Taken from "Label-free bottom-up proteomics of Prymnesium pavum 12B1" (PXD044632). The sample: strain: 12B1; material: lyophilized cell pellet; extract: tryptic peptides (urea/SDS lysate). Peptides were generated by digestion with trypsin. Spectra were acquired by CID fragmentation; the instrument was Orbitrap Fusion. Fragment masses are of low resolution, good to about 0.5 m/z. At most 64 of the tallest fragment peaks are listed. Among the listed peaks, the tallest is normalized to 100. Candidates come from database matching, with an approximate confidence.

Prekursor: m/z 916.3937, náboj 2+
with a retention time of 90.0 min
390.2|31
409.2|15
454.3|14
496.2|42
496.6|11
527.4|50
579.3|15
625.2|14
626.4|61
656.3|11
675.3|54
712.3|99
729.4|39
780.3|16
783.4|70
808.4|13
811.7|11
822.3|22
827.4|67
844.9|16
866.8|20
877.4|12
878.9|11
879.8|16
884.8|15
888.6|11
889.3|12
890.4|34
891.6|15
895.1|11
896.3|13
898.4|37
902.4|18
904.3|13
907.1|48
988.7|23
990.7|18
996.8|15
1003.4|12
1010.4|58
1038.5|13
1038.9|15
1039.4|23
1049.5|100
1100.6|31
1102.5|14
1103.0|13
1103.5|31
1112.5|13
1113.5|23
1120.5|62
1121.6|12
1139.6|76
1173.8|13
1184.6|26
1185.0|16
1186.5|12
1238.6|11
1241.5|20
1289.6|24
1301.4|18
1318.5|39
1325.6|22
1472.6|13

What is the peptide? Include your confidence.
(+42.01)-TSEM(+15.99)SVENIASESDFK, 0.99

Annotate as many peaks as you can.
b9 1049.5
y6 712.3
y10 1139.6
y7 783.4
b10 1120.5
y9 1010.4
b6-H2O 675.3
parent-H2O++ 907.1
y4 496.2
b10-NH3 1103.5
b7 822.3
y12 1325.6
y15++ 844.9
y3 409.2
b10-H2O 1102.5
y5 625.2
y13 1472.6
y11 1238.6

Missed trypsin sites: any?
The peptide contains none.